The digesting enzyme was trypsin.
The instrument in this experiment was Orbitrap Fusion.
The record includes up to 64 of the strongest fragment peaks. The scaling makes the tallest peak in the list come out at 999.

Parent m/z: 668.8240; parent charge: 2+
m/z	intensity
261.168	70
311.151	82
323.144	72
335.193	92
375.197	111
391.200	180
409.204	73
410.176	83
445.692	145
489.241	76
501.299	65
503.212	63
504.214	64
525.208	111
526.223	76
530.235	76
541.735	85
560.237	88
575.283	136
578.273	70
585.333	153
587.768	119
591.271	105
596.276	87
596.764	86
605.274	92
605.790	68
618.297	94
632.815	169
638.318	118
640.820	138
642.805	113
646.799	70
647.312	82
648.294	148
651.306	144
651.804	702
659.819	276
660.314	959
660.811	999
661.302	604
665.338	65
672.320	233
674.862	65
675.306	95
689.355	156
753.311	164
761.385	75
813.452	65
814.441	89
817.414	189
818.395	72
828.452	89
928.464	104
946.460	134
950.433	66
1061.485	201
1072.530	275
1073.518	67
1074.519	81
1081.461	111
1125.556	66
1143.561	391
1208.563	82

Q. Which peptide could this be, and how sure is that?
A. KFDEGASINNNK
ID confidence: confident
Alternatives: none found

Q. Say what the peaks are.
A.
  660.811 p-NH3²⁺ isotope
  660.314 p-NH3²⁺
  659.819 p-H2O²⁺
  672.320 y(6)-NH3
  1061.485 y(10)
  817.414 y(8)
  391.200 b(3)
  689.355 y(6)
  648.294 b(6)
  946.460 y(9)
  375.197 y(3)
  928.464 y(9)-H2O
  560.237 b(5)-NH3
  596.276 y(11)-NH3²⁺
  1208.563 y(11)
  489.241 y(4)
  530.235 b(10)-NH3²⁺
  409.204 y(8)²⁺
  503.212 b(4)-NH3

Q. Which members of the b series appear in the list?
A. b3 and b6.

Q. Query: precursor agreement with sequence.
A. The theoretical m/z is 668.8282, which gives an error of -6.3 ppm.

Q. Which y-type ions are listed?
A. y3, y4, y6, y8, y9, y10 and y11.

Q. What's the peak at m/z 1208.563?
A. m/z 1208.563, ion y(11), the last 11 residues (FDEGASINNNK), charge 1+.